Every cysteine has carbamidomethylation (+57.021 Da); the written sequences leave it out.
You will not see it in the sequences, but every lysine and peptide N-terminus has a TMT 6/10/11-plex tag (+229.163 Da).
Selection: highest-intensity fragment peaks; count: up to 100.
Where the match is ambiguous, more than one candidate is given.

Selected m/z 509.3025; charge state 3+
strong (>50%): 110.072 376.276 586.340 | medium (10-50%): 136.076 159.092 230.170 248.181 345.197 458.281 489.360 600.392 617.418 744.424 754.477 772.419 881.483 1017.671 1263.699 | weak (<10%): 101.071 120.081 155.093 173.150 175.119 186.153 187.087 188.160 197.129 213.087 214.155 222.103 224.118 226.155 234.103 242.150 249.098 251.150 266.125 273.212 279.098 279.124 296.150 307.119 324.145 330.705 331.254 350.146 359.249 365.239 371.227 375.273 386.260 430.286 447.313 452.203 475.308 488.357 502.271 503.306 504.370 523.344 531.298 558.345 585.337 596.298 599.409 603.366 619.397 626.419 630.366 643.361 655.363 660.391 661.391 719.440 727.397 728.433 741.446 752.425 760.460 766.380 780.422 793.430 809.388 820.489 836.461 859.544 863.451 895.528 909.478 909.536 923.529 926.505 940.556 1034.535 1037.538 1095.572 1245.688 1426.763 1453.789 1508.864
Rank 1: DIQWHQIK, 0.99
PTMs: only the fixed ones | Precursor error: +2.5 ppm | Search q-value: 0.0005 | Order not fixed by the main ion series: none
Ion assignments: y1 376.276 | y2 489.360 | y3 617.418 | y4 754.477 | y5 940.556 | b1 345.197 | b2 458.281 | b3 586.340 | b4 772.419 | b5 909.478 | b6 1037.538 | y1-NH3 359.249 | y3-H2O 599.409 | y3-NH3 600.392 | y5-NH3 923.529 | a2 430.286 | a3 558.345 | a4 744.424 | a5 881.483 | internal-IQ-CO 214.155 | internal-IQ 242.150 | internal-HQ 266.125 | internal-WH-CO 296.150 | internal-WH 324.145 | internal-QWH 452.203 | immonium Q 101.071 | immonium H 110.072 | immonium W 159.092 | tag ion 230.170

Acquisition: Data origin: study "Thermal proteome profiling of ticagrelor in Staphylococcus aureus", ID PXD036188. Source species: Staphylococcus aureus. Sample details: tmt mix: ticagrelor doses and temperatures (2D thermal proteome profiling). The proteins underwent trypsin digestion. Note that the instrument was Q Exactive.